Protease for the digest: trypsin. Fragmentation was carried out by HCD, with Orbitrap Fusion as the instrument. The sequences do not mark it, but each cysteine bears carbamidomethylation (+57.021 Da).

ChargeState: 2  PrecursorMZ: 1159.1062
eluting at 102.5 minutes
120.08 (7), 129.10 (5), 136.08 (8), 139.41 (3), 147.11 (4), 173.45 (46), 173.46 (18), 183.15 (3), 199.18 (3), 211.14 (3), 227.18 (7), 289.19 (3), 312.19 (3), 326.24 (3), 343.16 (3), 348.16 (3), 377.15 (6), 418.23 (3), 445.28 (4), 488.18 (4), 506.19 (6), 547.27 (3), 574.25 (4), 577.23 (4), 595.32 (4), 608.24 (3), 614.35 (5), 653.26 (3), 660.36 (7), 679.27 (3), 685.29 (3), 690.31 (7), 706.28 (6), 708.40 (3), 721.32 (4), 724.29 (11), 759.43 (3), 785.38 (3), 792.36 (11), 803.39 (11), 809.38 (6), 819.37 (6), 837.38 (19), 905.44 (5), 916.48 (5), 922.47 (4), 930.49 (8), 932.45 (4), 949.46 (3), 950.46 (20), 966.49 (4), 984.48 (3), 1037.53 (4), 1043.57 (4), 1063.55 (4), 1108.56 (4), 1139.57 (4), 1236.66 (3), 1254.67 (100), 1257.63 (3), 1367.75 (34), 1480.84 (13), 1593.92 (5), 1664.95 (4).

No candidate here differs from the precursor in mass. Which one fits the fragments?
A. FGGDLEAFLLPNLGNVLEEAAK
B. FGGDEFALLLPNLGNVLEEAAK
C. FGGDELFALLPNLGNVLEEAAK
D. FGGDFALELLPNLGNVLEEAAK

B. How many b and y ions match? 16 for A, 20 for B, 16 for C and 15 for D.

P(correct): 99%
Fragment annotation:
y(1)+ 147.11
y(3)+ 289.19
y(4)+ 418.23
y(5)+ 547.27
y(6)+ 660.36
y(7)+ 759.43
y(9)+ 930.49
y(10)+ 1043.57
y(12)+ 1254.67
y(13)+ 1367.75
y(14)+ 1480.84
y(15)+ 1593.92
y(16)+ 1664.95
b(4)+ 377.15
b(5)+ 506.19
b(6)+ 653.26
b(7)+ 724.29
b(8)+ 837.38
b(9)+ 950.46
b(10)+ 1063.55
y(1)-H2O+ 129.10
y(12)-H2O+ 1236.66
b(5)-H2O+ 488.18
b(7)-H2O+ 706.28
b(8)-H2O+ 819.37
b(9)-H2O+ 932.45
a(8)+ 809.38
a(9)+ 922.47
internal LP-CO 183.15
internal LL-CO 199.18
internal LP 211.14
internal LL 227.18
internal EFA 348.16
internal FALL 445.28
internal PNLGNV 595.32
Imm-F 120.08